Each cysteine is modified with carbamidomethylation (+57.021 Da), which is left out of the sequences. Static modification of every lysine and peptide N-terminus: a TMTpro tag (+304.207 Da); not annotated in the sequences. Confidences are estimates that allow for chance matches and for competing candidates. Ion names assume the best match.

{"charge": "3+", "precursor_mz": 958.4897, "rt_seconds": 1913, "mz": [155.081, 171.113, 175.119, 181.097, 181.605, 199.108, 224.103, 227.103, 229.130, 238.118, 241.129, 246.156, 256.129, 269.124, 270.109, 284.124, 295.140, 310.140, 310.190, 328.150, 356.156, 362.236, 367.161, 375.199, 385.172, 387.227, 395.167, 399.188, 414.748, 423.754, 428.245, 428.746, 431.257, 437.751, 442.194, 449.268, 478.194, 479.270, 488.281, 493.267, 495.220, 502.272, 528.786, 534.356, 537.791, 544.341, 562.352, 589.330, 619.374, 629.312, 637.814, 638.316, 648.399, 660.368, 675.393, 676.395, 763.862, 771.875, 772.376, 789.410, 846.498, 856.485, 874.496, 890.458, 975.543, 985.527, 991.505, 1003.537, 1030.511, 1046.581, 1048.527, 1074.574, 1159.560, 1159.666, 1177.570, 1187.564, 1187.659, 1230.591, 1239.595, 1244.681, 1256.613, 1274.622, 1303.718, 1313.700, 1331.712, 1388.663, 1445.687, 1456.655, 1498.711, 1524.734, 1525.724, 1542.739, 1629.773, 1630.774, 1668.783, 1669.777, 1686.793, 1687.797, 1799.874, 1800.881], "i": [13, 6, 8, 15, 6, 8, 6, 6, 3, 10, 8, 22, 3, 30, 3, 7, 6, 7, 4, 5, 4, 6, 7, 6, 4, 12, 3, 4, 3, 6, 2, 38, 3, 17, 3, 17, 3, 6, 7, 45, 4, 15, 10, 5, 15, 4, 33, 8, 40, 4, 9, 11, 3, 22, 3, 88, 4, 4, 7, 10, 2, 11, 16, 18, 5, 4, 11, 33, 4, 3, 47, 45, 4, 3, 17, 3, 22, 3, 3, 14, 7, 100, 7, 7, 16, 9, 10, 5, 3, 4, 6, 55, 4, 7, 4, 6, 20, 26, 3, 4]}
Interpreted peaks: y1 = 175.119 | y2 = 246.156 | y3 = 375.199 | y4 = 488.281 | y5 = 589.330 | y6 = 660.368 | y7 = 789.410 | y8 = 890.458 | y9 = 991.505 | y10 = 1048.527 | y11 = 1177.570 | y12 = 1274.622 | y12++ = 637.814 | y13 = 1388.663 | y14 = 1445.687 | y15 = 1542.739 | y15++ = 771.875 | y16 = 1629.773 | y17 = 1686.793 | y18 = 1799.874 | y26++ = 1256.613 | b1 = 362.236 | b2 = 449.268 | b3 = 562.352 | b4 = 619.374 | b5 = 676.395 | b7 = 874.496 | b8 = 1003.537 | b9 = 1074.574 | b10 = 1187.659 | b11 = 1244.681 | b12 = 1331.712 | y2-NH3 = 229.130 | y7-NH3 = 772.376 | y10-H2O = 1030.511 | y11-H2O = 1159.560 | y15-H2O = 1524.734 | y15-NH3 = 1525.724 | y17-H2O = 1668.783 | y17-NH3 = 1669.777 | b2-H2O = 431.257 | b3-H2O = 544.341 | b7-H2O = 856.485 | b8-H2O = 985.527 | b12-H2O = 1313.700 | a3 = 534.356 | a5 = 648.399 | a7 = 846.498 | a8 = 975.543 | a9 = 1046.581 | a10 = 1159.666 | a12 = 1303.718 | int(GP) = 155.081 | int(LG) = 171.113 | int(PT-H2O) = 181.097 | int(PT) = 199.108 | int(PE) = 227.103 | int(GPT-H2O) = 238.118 | int(GPT) = 256.129 | int(PGN) = 269.124 | int(PEG) = 284.124 | int(PTE-H2O) = 310.140 | int(PTE) = 328.150 | int(SPGN) = 356.156 | int(GPTE) = 385.172 | int(PTEA) = 399.188 | int(PGNPE) = 495.220 | y12++ iso1 = 638.316 | y16 iso1 = 1630.774 | y17 iso1 = 1687.797 | y18 iso1 = 1800.881
Peptide: GSLGGPTEALGSPGNPEGTTEATLEAR
Probability correct: 99%
Mass error: +3.4 ppm | Matched intensity: 80% | Bond coverage: 25 of 26 | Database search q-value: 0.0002 | Protein: Paxillin (Pxn, A0A1D5RMM8) | Protein's organism: Mus musculus | Measured neutral mass: 2872.447 Da | Residues the ladder does not order: P6-T7

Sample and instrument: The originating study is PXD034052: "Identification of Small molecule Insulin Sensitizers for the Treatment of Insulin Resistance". Organism: Mus musculus. The sample: multiplex: pooled TMTpro-16plex channels of mixed experimental conditions. The protease used was trypsin. Instrument and fragmentation method: Orbitrap Eclipse, HCD.